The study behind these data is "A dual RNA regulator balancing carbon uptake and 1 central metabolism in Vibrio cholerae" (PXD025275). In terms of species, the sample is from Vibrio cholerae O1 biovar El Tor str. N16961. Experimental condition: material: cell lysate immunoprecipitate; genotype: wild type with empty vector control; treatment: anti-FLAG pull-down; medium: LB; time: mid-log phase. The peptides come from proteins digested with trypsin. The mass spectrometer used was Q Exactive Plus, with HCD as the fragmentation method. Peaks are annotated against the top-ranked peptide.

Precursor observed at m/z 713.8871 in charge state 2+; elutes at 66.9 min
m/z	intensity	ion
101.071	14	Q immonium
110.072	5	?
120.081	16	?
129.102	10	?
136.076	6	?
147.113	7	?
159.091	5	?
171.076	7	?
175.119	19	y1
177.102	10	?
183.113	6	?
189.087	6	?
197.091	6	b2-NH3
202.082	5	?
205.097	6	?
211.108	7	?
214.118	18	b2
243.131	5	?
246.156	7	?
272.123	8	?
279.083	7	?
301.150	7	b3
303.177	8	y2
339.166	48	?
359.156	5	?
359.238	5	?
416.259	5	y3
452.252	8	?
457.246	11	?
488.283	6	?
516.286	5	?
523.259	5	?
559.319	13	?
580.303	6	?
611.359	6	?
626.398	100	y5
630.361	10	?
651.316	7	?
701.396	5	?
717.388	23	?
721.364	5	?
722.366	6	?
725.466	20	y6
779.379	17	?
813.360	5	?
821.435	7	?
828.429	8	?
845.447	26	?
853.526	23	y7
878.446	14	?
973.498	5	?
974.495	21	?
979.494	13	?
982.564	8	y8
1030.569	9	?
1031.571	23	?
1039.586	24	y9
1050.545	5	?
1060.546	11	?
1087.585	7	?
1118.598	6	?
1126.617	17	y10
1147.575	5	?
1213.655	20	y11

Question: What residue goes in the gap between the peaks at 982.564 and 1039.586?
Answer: The match is glycine (G): gap 57.022, residue mass 57.021.

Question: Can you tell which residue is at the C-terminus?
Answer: Residue: arginine (R).

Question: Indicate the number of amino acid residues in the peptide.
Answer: 13 residues.

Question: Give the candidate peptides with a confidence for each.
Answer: VNSSGEQVPLLQR (prob. 0.99)

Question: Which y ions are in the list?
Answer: y1, y2, y3, y5, y6, y7, y8, y9, y10 and y11.

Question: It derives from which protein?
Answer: Polyprenyl-phosphate transporter (VC_A0040, Q9KNC5), residues 256 to 268.

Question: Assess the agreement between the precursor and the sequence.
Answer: The computed m/z is 713.8861; the error is therefore +1.4 ppm.